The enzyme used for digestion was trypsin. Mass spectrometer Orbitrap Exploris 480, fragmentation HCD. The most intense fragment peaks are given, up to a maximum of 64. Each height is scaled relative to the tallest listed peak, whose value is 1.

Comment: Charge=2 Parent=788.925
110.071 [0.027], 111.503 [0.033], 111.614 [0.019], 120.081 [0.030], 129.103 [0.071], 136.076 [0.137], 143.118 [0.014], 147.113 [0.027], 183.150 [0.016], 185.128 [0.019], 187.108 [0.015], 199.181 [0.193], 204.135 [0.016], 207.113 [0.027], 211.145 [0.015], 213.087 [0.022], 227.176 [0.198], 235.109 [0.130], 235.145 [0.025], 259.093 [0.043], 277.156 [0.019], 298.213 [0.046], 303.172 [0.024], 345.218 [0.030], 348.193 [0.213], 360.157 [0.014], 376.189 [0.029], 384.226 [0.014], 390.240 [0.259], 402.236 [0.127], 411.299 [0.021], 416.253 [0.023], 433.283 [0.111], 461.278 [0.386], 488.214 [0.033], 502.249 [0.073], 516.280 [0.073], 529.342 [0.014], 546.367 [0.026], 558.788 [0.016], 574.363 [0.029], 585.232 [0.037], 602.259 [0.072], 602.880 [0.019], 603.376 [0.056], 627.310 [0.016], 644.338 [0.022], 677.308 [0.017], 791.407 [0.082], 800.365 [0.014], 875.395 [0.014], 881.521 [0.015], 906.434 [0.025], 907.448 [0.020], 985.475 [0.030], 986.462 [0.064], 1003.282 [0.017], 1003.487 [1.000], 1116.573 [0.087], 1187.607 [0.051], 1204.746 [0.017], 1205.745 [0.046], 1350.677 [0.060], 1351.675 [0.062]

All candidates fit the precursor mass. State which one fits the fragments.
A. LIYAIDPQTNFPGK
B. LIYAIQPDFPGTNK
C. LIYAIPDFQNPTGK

LIYAIPDFQNPTGK (C). The b and y ions that match come to 13 for A, 12 for B and 17 for C.

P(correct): 99%
Peak assignments:
1003.487,y9
461.278,b4
390.240,b3
348.193,int. IYA
227.176,b2
199.181,a2
136.076,imm(Y)
235.109,int. YA
402.236,y4
433.283,a4
1116.573,y10
791.407,y7
502.249,y9 2+
516.280,y5
602.259,int. PDFQN
129.103,y1-H2O
986.462,y9-NH3
1351.675,y12 M+1
1350.677,y12
1187.607,y11
488.214,int. PDFQ
985.475,y9-H2O
120.081,imm(F)
574.363,b5
207.113,int. YA-CO
147.113,y1
546.367,a5
906.434,y8
644.338,y6
213.087,int. PD
277.156,int. IY
185.128,int. AI
558.788,y10 2+
183.150,int. IP-CO
627.310,y6-NH3
204.135,y2
187.108,y2-NH3
211.145,int. IP
384.226,y4-H2O
360.157,int. PDF